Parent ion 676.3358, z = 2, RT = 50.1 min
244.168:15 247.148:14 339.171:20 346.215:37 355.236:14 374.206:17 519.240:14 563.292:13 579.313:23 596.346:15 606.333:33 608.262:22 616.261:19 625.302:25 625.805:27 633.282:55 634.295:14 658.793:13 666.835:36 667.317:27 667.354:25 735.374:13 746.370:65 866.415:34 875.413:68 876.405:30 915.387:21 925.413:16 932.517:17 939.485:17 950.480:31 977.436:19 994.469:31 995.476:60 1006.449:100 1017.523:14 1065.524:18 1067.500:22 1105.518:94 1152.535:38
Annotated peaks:
ion	m/z
y8	1006.449
y9	1105.518
y7	875.413
y6	746.370
y5	633.282
b3	346.215
p-H2O++	667.317
y5-NH3	616.261
y4	519.240
b2	247.148
Best match: FVVMEINNEEK
Estimated probability: 99%
Other candidates: -
Elemental formula: C59H94N14O20S; Monoisotopic mass: 1350.6490 Da; Precursor mass error: +6.0 ppm; Intensity explained: 42%; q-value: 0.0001; Protein: WD repeat and FYVE domain-containing protein 3 (WDFY3, Q8IZQ1); Position in protein: 1603-1613

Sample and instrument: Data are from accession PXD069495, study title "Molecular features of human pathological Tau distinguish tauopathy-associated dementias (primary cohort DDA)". This one is from Homo sapiens. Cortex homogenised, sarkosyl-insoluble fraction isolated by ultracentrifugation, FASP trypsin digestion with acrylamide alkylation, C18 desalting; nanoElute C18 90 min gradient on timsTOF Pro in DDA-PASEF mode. Recorded for this sample: material: cerebral cortex; clinical group: chronic traumatic encephalopathy; extract: sarkosyl-insoluble fraction. Proteolytic enzyme: trypsin. Instrument = timsTOF Pro.